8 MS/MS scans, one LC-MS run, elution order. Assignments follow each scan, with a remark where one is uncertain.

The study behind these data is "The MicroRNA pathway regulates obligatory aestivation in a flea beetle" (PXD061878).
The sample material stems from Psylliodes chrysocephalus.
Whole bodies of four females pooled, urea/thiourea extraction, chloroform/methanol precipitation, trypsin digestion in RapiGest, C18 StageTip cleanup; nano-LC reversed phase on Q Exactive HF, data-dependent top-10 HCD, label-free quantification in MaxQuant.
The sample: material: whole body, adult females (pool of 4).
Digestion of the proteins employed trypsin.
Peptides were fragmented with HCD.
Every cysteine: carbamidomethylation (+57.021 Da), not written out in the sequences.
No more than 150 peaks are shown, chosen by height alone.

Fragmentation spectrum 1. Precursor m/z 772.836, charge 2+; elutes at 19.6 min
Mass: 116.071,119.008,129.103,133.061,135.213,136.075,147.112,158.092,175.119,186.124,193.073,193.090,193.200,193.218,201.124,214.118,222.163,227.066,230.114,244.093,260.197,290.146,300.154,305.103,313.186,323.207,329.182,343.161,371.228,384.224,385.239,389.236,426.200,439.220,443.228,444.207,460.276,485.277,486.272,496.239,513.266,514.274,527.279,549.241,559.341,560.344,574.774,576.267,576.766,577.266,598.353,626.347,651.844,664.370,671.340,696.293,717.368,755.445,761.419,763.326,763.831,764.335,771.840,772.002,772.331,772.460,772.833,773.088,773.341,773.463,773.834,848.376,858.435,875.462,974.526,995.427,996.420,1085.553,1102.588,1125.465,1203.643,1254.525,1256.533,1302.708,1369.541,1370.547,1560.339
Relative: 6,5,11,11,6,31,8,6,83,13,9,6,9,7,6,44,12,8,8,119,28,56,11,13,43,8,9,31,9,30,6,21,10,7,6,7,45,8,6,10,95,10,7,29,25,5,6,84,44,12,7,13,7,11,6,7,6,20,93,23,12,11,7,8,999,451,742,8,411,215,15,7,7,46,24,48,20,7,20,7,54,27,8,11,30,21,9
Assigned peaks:
* 175.119 = y1
* 290.146 = y2
* 696.293 = y6
* 995.427 = y9
* 576.267 = y10(2+)
* 549.241 = b5
* 848.376 = b8
* 1125.465 = b11
* 1254.525 = b12
* 1369.541 = b13
* 158.092 = y1-NH3
* 763.326 = precursor-H2O(2+)
* 772.331 = precursor(2+)
* 136.075 = Y immonium
* 576.766 = y10(2+) 13C
* 577.266 = y10(2+) 13C2
* 763.831 = precursor-H2O(2+) 13C
* 764.335 = precursor-H2O(2+) 13C2
* 772.833 = precursor(2+) 13C
* 773.341 = precursor(2+) 13C2
* 1370.547 = b13 13C
Top candidate: GGYDRPAMGGYEDR with an M+1 precursor (90%)
Calculated mass: 1542.6521 Da | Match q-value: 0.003 | Observed mass: 1543.657 Da (M+1 peak)

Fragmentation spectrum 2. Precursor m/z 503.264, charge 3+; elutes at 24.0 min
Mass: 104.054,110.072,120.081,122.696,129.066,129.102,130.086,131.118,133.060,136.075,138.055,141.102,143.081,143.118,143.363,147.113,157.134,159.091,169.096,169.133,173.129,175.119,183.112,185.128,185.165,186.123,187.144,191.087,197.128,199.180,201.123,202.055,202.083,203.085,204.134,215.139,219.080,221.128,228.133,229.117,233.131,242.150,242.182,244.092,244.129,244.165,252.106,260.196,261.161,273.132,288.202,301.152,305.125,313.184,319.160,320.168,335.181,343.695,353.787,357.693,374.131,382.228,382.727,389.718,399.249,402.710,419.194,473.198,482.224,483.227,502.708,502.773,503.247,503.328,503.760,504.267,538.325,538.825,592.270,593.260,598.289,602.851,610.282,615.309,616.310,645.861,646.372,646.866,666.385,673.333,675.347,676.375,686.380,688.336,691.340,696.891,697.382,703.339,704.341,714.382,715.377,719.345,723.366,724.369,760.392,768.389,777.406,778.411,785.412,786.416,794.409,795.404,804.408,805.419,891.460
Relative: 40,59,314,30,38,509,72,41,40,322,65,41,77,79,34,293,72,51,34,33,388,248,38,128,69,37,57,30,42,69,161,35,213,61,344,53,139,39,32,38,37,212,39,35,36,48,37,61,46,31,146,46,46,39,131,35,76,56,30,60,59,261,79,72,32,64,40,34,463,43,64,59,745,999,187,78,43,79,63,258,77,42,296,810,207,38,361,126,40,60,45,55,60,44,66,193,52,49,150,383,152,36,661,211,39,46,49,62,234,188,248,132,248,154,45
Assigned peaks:
* 147.113 = y1
* 204.134 = y2
* 319.160 = y3
* 482.224 = y4
* 610.282 = y5
* 723.366 = y6
* 794.409 = y7
* 242.182 = b2
* 615.309 = b6
* 714.382 = b7
* 357.693 = b7(2+)
* 785.412 = b8
* 129.102 = y1-H2O
* 130.086 = y1-NH3
* 186.123 = y2-H2O
* 301.152 = y3-H2O
* 592.270 = y5-H2O
* 593.260 = y5-NH3
* 598.289 = b6-NH3
* 768.389 = b8-NH3
* 686.380 = a7
* 157.134 = AL-CO internal
* 173.129 = IS-CO internal
* 183.112 = IS-H2O internal
* 185.128 = AL internal
* 201.123 = IS internal
* 242.150 = LQ internal
* 374.131 = SN(deam)GN internal
* 136.075 = Y immonium
* 483.227 = y4 13C
* 616.310 = b6 13C
* 724.369 = y6 13C
* 786.416 = b8 13C
Top candidate: KISN(deam)GNVALQYDGK (75%); else KISNGN(deam)VALQYDGK (20%)
Observed mass: 1506.770 Da

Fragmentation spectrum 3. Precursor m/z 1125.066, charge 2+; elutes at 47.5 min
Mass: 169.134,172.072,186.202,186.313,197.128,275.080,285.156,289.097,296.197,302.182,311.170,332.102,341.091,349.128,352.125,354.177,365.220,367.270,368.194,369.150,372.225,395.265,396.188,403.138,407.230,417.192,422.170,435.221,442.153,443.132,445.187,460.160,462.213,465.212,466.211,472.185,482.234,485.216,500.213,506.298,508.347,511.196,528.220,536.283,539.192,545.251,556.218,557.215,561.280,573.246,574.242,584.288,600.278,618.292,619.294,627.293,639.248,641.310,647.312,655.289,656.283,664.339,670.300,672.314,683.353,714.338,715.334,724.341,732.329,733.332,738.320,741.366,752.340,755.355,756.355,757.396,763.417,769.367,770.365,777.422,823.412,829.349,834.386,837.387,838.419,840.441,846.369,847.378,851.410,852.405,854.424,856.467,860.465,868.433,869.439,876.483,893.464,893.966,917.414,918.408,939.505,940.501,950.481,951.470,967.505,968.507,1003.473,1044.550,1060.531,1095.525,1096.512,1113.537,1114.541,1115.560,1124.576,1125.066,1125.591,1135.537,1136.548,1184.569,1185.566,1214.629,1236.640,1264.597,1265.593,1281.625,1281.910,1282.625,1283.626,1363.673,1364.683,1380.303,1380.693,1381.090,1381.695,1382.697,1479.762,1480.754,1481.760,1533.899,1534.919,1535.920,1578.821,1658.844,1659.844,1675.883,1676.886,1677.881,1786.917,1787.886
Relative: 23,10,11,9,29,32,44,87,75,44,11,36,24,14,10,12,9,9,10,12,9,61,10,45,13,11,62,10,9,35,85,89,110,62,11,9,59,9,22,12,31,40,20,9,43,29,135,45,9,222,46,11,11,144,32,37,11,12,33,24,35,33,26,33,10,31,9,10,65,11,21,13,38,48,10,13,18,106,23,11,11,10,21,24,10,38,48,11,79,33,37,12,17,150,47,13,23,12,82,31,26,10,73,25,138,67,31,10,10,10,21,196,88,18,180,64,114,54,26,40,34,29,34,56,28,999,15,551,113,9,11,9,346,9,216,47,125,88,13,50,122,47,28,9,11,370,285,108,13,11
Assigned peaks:
* 422.170 = y3
* 618.292 = y5
* 732.329 = y6
* 846.369 = y7
* 917.414 = y8
* 1113.537 = y10
* 1184.569 = y11
* 1281.625 = y12
* 641.310 = y12(2+)
* 1380.693 = y13
* 1479.762 = y14
* 1578.821 = y15
* 1675.883 = y16
* 285.156 = b3
* 445.187 = b4
* 573.246 = b5
* 670.300 = b6
* 769.367 = b7
* 868.433 = b8
* 967.505 = b9
* 600.278 = y5-H2O
* 829.349 = y7-NH3
* 1095.525 = y10-H2O
* 1096.512 = y10-NH3
* 1264.597 = y12-NH3
* 1363.673 = y13-NH3
* 1658.844 = y16-NH3
* 1786.917 = y17-NH3
* 893.464 = y17-H2O(2+)
* 556.218 = b5-NH3
* 752.340 = b7-NH3
* 851.410 = b8-NH3
* 950.481 = b9-NH3
* 1214.629 = b12-H2O
* 417.192 = a4
* 545.251 = a5
* 741.366 = a7
* 840.441 = a8
* 939.505 = a9
* 1115.560 = precursor-H2O(2+)
* 169.134 = PV-CO internal
* 172.072 = GN internal
* 197.128 = PV internal
* 275.080 = NC internal
* 289.097 = CQ internal
* 296.197 = PVV internal
* 311.170 = NPV internal
* 332.102 = GNC internal
* 365.220 = VPAP internal
* 395.265 = PVVV internal
* 403.138 = NCQ internal
* 460.160 = GNCQ internal
* 472.185 = PVCD internal
* 485.216 = CQPV internal
* 619.294 = y5 13C
* 733.332 = y6 13C
* 770.365 = b7 13C
* 847.378 = y7 13C
* 869.439 = b8 13C
* 893.966 = y17-H2O(2+) 13C
* 940.501 = a9 13C
* 968.507 = b9 13C
* 1114.541 = y10 13C
* 1185.566 = y11 13C
* 1265.593 = y12-NH3 13C
* 1282.625 = y12 13C
* 1283.626 = y12 13C2
* 1364.683 = y13-NH3 13C
* 1381.695 = y13 13C
* 1382.697 = y13 13C2
* 1480.754 = y14 13C
* 1481.760 = y14 13C2
* 1659.844 = y16-NH3 13C
* 1676.886 = y16 13C
* 1677.881 = y16 13C2
Top candidate: IGNCQPVVVPAPVANNPVCDK with an M+1 precursor (99%)
Calculated mass: 2247.1140 Da | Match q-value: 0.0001 | Observed mass: 2248.117 Da (M+1 peak)

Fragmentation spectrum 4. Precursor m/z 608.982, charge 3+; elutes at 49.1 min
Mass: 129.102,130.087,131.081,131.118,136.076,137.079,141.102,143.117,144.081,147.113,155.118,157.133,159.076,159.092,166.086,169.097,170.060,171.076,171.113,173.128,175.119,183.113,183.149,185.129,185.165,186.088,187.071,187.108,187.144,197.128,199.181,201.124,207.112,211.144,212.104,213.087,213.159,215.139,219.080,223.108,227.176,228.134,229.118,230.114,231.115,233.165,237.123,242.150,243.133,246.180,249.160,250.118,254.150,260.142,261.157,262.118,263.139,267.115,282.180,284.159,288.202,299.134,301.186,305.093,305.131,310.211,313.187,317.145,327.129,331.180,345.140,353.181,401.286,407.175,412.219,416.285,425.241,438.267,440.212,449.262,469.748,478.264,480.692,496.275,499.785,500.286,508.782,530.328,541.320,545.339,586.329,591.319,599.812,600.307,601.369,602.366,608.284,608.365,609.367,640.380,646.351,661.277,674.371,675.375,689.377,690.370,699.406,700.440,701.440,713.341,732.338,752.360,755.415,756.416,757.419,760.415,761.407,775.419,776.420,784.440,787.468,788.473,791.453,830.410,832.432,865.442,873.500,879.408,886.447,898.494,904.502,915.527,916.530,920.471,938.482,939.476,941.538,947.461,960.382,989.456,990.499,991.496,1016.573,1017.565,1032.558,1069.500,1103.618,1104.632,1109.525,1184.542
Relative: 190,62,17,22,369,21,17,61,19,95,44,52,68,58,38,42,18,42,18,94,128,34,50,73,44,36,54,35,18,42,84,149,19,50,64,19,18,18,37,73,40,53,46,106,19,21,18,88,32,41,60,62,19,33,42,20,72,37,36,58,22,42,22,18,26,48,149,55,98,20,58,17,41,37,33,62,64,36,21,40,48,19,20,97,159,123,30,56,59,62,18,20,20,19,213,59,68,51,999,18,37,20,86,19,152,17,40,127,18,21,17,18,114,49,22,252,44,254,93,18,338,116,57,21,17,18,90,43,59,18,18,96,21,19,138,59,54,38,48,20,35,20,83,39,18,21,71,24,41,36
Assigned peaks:
* 147.113 = y1
* 246.180 = y2
* 416.285 = y4
* 545.339 = y5
* 674.371 = y6
* 775.419 = y7
* 938.482 = y8
* 469.748 = y8(2+)
* 1184.542 = y10
* 260.142 = b2
* 331.180 = b3
* 541.320 = b5
* 640.380 = b6
* 755.415 = b7
* 886.447 = b8
* 129.102 = y1-H2O
* 130.087 = y1-NH3
* 920.471 = y8-H2O
* 830.410 = b15-H2O(2+)
* 282.180 = APL internal
* 310.211 = PLV internal
* 425.241 = PLVD internal
* 136.076 = Y immonium
* 137.079 = Y immonium 13C
* 675.375 = y6 13C
* 756.416 = b7 13C
* 757.419 = b7 13C2
* 776.420 = y7 13C
Top candidate: MKAPLVDMYTEEGLVK with an M+1 precursor (99%)
Calculated mass: 1822.9209 Da | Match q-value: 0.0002 | Observed mass: 1823.924 Da (M+1 peak)

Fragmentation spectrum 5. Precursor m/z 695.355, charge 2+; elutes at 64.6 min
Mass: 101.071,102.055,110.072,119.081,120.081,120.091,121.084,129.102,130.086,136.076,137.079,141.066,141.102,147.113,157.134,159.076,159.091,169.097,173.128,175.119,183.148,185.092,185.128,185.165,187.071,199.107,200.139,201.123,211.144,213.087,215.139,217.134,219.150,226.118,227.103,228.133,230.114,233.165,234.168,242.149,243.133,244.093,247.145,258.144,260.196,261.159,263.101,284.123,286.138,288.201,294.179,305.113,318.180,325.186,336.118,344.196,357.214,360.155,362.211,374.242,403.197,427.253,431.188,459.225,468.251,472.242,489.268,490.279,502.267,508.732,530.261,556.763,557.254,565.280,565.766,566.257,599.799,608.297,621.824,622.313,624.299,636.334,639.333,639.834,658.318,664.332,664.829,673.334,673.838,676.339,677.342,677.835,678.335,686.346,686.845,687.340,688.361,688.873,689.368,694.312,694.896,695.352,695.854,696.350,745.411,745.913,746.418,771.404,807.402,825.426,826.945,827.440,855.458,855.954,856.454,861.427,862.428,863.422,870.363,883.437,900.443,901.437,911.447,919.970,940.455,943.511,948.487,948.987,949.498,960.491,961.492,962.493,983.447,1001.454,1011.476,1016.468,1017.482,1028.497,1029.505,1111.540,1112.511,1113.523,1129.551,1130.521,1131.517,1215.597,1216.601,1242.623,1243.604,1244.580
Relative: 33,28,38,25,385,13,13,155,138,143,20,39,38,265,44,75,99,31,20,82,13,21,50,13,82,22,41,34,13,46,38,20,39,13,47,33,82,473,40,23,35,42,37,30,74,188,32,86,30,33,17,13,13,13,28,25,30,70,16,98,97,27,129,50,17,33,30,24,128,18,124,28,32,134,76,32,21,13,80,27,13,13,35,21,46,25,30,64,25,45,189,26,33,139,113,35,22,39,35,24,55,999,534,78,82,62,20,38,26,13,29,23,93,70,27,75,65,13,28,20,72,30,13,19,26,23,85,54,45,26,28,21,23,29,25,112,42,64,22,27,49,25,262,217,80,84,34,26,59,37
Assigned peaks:
* 147.113 = y1
* 260.196 = y2
* 374.242 = y3
* 658.318 = y5
* 771.404 = y6
* 900.443 = y7
* 1028.497 = y8
* 1129.551 = y9
* 565.280 = y9(2+)
* 1242.623 = y10
* 621.824 = y10(2+)
* 261.159 = b2
* 362.211 = b3
* 1016.468 = b8
* 1130.521 = b9
* 1243.604 = b10
* 129.102 = y1-H2O
* 130.086 = y1-NH3
* 357.214 = y3-NH3
* 1011.476 = y8-NH3
* 1111.540 = y9-H2O
* 556.763 = y9-NH3(2+)
* 344.196 = b3-H2O
* 1112.511 = b9-H2O
* 233.165 = a2
* 1215.597 = a10
* 686.346 = precursor-H2O(2+)
* 695.352 = precursor(2+)
* 200.139 = NL-CO internal
* 215.139 = LT internal
* 228.133 = NL internal
* 230.114 = TQ internal
* 243.133 = EI internal
* 472.242 = LTQE internal
* 101.071 = Q immonium
* 102.055 = E immonium
* 120.081 = F immonium
* 121.084 = F immonium 13C
* 234.168 = a2 13C
* 686.845 = precursor-H2O(2+) 13C
* 695.854 = precursor(2+) 13C
* 696.350 = precursor(2+) 13C2
* 1029.505 = y8 13C
* 1113.523 = b9-H2O 13C
* 1131.517 = b9 13C
* 1216.601 = a10 13C
Top candidate: FLTQEIFDNLK with a sodium ion in place of a proton (+21.982 Da) (unlocalised) (90%)
Observed mass: 1388.695 Da

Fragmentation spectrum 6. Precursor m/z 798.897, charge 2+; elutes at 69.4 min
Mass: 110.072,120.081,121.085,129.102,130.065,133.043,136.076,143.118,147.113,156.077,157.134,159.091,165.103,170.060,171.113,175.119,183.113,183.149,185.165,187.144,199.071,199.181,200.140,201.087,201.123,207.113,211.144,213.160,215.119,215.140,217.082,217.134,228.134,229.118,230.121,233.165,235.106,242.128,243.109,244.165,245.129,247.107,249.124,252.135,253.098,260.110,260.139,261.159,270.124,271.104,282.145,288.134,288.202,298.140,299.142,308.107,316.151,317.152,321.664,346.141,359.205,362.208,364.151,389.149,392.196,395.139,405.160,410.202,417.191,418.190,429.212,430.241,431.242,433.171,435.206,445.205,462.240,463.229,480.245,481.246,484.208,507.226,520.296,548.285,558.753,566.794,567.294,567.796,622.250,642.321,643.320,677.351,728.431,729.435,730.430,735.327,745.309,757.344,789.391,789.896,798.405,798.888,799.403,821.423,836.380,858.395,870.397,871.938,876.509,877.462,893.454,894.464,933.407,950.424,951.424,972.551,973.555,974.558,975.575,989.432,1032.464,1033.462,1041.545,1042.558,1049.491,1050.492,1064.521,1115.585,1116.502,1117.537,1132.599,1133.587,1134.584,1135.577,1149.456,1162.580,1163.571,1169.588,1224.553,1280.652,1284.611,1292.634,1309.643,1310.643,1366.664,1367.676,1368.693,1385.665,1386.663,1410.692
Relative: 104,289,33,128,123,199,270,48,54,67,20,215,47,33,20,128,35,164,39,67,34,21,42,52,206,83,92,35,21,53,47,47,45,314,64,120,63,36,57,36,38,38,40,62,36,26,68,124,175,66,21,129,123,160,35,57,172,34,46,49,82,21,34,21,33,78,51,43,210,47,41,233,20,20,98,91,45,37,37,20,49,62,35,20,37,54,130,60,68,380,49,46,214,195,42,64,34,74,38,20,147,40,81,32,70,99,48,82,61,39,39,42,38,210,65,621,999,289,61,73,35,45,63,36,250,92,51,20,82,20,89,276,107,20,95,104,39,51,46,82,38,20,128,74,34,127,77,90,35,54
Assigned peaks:
* 175.119 = y1
* 288.202 = y2
* 728.431 = y6
* 972.551 = y8
* 566.794 = y9(2+)
* 229.118 = b2
* 316.151 = b3
* 298.140 = b3-H2O
* 445.205 = b4-H2O
* 201.123 = a2
* 789.391 = precursor-NH3(2+)
* 346.141 = ESF-H2O internal
* 364.151 = ESF internal
* 395.139 = SFC internal
* 405.160 = FCP internal
* 120.081 = F immonium
* 133.043 = C(cam) immonium
* 121.085 = F immonium 13C
* 230.121 = b2 13C
* 299.142 = b3-H2O 13C
* 317.152 = b3 13C
* 567.294 = y9(2+) 13C
* 567.796 = y9(2+) 13C2
* 729.435 = y6 13C
* 789.896 = precursor-NH3(2+) 13C
* 973.555 = y8 13C
* 974.558 = y8 13C2
Top candidate: VESFCPFPTLELR with an M+2 precursor (90%)
Calculated mass: 1593.7861 Da | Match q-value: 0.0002 | Observed mass: 1595.779 Da (M+2 peak)
Probable co-eluting peptide: WTFIVNTLDDMNK/2 at m/z 798.89, with y1 147.113, b2 288.134, y3 392.196, b3 435.206, y4 507.226, b4 548.285, y5 622.250, y7 836.380, y8 950.424, y9 1049.491, y10 1162.580, y11 1309.643, y12 1410.692

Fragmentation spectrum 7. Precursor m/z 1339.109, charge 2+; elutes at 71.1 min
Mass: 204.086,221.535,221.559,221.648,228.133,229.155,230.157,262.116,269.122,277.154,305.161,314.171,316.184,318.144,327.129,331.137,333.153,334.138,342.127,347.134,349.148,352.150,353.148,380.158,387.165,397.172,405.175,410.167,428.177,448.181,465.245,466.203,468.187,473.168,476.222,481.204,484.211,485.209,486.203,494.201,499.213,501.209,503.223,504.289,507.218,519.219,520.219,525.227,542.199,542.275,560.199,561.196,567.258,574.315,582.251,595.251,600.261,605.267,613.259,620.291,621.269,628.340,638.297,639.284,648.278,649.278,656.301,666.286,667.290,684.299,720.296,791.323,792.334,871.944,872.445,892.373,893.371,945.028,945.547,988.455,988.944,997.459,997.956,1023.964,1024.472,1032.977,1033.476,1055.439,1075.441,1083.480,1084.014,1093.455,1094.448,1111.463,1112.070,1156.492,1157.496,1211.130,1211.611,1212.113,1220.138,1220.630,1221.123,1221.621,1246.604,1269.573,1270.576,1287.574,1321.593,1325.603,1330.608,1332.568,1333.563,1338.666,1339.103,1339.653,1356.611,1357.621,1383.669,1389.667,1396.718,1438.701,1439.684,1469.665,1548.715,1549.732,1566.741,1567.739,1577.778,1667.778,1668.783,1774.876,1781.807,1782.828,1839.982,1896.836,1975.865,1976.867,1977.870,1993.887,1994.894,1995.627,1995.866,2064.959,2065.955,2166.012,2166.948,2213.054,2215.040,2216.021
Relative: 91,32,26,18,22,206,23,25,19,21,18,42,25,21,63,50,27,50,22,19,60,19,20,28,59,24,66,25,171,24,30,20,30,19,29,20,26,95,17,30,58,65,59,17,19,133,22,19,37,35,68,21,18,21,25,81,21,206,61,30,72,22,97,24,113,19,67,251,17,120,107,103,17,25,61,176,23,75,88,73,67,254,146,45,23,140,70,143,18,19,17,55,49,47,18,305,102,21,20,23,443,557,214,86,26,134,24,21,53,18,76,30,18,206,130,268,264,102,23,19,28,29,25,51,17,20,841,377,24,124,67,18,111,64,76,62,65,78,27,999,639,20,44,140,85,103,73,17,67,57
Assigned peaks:
* 476.222 = y4
* 605.267 = y5
* 720.296 = y6
* 791.323 = y7
* 892.373 = y8
* 1055.439 = y9
* 1156.492 = y10
* 1269.573 = y11
* 1356.611 = y12
* 1469.665 = y13
* 1566.741 = y14
* 1667.778 = y15
* 1781.807 = y16
* 1896.836 = y17
* 1993.887 = y18
* 997.459 = y18(2+)
* 2064.959 = y19
* 1032.977 = y19(2+)
* 2166.012 = y20
* 1083.480 = y20(2+)
* 262.116 = b3
* 349.148 = b4
* 613.259 = b6
* 684.299 = b7
* 1111.463 = b11
* 1321.593 = b13
* 305.161 = y2-NH3
* 1548.715 = y14-H2O
* 1549.732 = y14-NH3
* 1975.865 = y18-H2O
* 988.455 = y18-H2O(2+)
* 1023.964 = y19-H2O(2+)
* 331.137 = b4-H2O
* 494.201 = b5-H2O
* 595.251 = b6-H2O
* 666.286 = b7-H2O
* 1093.455 = b11-H2O
* 656.301 = a7
* 1330.608 = precursor-NH3(2+)
* 1339.103 = precursor(2+)
* 327.129 = PDN internal
* 334.138 = SYT-H2O internal
* 352.150 = SYT internal
* 428.177 = PDNT internal
* 499.213 = FSYT internal
* 525.227 = PDNTP internal
* 667.290 = b7-H2O 13C
* 893.371 = y8 13C
* 997.956 = y18(2+) 13C
* 1024.472 = y19-H2O(2+) 13C
* 1033.476 = y19(2+) 13C
* 1157.496 = y10 13C
* 1270.576 = y11 13C
* 1357.621 = y12 13C
* 1567.739 = y14 13C
* 1668.783 = y15 13C
* 1976.867 = y18-H2O 13C
* 1977.870 = y18-H2O 13C2
* 1994.894 = y18 13C
* 2065.955 = y19 13C
Top candidate: GGFSYTAPDNTPISLTYTADEN(-nh3)GFR (70%)
Observed mass: 2676.203 Da

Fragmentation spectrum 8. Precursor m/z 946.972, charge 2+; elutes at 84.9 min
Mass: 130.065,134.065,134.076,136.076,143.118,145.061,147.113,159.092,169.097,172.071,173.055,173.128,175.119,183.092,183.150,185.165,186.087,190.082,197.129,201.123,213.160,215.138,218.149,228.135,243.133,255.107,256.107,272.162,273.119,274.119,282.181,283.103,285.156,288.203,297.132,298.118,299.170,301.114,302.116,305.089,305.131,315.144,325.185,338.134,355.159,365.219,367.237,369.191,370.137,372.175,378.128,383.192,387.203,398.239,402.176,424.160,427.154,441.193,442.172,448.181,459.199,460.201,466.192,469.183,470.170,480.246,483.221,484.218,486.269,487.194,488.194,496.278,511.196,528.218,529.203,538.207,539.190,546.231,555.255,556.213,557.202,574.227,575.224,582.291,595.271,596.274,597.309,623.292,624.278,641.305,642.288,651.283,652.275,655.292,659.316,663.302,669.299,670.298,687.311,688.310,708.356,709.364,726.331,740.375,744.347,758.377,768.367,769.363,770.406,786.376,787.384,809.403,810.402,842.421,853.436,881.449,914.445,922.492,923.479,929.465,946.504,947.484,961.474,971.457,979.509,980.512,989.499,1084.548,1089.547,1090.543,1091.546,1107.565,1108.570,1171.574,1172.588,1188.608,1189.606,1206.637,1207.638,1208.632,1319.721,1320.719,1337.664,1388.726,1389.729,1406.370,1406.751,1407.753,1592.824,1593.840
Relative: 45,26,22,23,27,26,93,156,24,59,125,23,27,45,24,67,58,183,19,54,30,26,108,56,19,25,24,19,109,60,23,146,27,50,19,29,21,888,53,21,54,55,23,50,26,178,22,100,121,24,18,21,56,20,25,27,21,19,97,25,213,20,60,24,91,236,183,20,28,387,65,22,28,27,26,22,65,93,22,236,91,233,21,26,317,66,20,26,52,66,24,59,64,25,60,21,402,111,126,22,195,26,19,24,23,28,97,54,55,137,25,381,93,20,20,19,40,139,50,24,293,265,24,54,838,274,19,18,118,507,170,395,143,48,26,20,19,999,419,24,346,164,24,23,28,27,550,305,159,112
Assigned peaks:
* 147.113 = y1
* 218.149 = y2
* 365.219 = y3
* 480.246 = y4
* 595.271 = y5
* 708.356 = y6
* 809.403 = y7
* 922.492 = y8
* 979.509 = y9
* 1107.565 = y10
* 1206.637 = y11
* 1319.721 = y12
* 1406.751 = y13
* 1592.824 = y14
* 173.055 = b2
* 301.114 = b3
* 487.194 = b4
* 574.227 = b5
* 687.311 = b6
* 786.376 = b7
* 971.457 = b9
* 1084.548 = b10
* 201.123 = y2-NH3
* 1089.547 = y10-H2O
* 1090.543 = y10-NH3
* 1389.729 = y13-NH3
* 283.103 = b3-H2O
* 469.183 = b4-H2O
* 470.170 = b4-NH3
* 556.213 = b5-H2O
* 557.202 = b5-NH3
* 669.299 = b6-H2O
* 768.367 = b7-H2O
* 145.061 = a2
* 273.119 = a3
* 459.199 = a4
* 546.231 = a5
* 659.316 = a6
* 758.377 = a7
* 185.165 = IV-CO internal
* 186.087 = GQ internal
* 197.129 = LT-H2O internal
* 213.160 = IV internal
* 215.138 = LT internal
* 228.135 = VQ internal
* 256.107 = WS-H2O internal
* 272.162 = GLT internal
* 274.119 = WS internal
* 285.156 = VQG internal
* 299.170 = QGL internal
* 315.144 = QW internal
* 369.191 = WSI-H2O internal
* 378.128 = DDF internal
* 387.203 = WSI internal
* 398.239 = IVQG internal
* 402.176 = QWS internal
* 486.269 = WSIV internal
* 159.092 = W immonium
* 302.116 = b3 13C
* 460.201 = a4 13C
* 488.194 = b4 13C
* 596.274 = y5 13C
* 670.298 = b6-H2O 13C
* 688.310 = b6 13C
* 709.364 = y6 13C
* 787.384 = b7 13C
* 810.402 = y7 13C
* 980.512 = y9 13C
* 1091.546 = y10-NH3 13C
* 1108.570 = y10 13C
* 1207.638 = y11 13C
* 1208.632 = y11 13C2
* 1320.719 = y12 13C
* 1407.753 = y13 13C
* 1593.840 = y14 13C
Top candidate: N(deam)GQWSIVQGLTIDDFAK (98%)
Calculated mass: 1891.9316 Da | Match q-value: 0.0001 | Observed mass: 1891.929 Da